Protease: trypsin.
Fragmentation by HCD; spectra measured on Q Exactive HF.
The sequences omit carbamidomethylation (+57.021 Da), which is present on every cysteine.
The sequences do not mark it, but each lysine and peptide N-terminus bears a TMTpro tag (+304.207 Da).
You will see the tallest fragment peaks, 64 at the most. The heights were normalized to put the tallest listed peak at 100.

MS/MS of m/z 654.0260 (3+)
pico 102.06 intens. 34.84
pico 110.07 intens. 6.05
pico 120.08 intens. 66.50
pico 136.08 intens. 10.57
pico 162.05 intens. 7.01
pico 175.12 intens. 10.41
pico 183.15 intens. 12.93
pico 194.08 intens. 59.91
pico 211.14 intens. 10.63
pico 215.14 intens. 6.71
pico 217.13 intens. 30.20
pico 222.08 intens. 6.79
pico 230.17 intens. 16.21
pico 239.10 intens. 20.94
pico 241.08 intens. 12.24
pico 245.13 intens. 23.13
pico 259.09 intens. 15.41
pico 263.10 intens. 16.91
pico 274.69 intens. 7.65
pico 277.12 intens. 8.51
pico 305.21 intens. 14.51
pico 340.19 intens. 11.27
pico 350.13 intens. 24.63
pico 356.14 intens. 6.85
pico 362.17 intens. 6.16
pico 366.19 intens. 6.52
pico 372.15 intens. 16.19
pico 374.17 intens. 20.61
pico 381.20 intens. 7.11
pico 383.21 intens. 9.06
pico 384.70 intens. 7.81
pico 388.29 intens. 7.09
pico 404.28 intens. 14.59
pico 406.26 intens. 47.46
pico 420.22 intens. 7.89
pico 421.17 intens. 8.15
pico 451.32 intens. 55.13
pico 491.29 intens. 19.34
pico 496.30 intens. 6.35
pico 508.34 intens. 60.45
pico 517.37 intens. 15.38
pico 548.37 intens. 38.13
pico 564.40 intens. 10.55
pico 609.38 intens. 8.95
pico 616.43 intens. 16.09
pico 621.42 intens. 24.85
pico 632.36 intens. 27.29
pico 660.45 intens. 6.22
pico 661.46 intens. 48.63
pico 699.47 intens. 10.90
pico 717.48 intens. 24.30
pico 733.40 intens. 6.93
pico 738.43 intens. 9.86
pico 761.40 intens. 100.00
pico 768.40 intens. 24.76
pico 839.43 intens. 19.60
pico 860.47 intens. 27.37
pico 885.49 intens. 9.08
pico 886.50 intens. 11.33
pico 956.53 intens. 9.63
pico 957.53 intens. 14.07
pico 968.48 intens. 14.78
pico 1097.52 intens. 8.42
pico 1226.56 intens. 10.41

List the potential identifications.
WYNAEEEILGK, probability 0.99

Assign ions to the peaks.
102.06 [imm. E], 136.08 [imm. Y], 305.21 [cleaved tag], 451.32 [y(1)], 491.29 [b(1)], 508.34 [y(2)], 621.42 [y(3)], 717.48 [y(4)-NH3], 768.40 [b(3)], 839.43 [b(4)], 968.48 [b(5)], 1097.52 [b(6)], 1226.56 [b(7)]

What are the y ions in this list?
y1, y2 and y3.

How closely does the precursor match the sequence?
Theoretical m/z 654.0272; mass error -1.9 ppm.

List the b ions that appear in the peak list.
b1, b3, b4, b5, b6 and b7.

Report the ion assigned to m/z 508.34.
m/z: 508.34 | Ion: y(2) | Description: the last 2 residues (GK), charge 1+